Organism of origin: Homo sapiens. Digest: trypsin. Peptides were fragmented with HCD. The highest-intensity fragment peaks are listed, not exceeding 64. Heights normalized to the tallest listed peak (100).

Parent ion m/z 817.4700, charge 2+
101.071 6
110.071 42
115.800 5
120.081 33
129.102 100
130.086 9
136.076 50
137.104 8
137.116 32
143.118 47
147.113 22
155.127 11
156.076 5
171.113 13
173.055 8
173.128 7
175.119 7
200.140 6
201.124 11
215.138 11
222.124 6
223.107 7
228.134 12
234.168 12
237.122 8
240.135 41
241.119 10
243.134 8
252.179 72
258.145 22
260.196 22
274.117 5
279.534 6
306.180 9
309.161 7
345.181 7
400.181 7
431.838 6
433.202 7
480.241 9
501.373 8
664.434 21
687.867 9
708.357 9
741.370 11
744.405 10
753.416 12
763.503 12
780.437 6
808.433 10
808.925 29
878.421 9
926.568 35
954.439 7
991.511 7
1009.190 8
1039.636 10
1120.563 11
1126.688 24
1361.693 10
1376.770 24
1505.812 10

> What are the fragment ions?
{"147.113": "y1 +K", "260.196": "y2 +L", "763.503": "y6", "926.568": "y7 +Y", "1039.636": "y8 +I", "1126.688": "y9 +S", "1376.770": "y11 +SY", "1505.812": "y12 +E", "753.416": "y12++", "258.145": "b2 +KE", "345.181": "b3 +S", "708.357": "b6 +YSI", "687.867": "b11++", "744.405": "b12++ +L", "129.102": "y1-H2O", "130.086": "y1-NH3", "240.135": "b2-H2O", "241.119": "b2-NH3", "136.076": "imm(Y)"}

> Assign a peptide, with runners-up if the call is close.
KESYSIYIYKVLK 0.99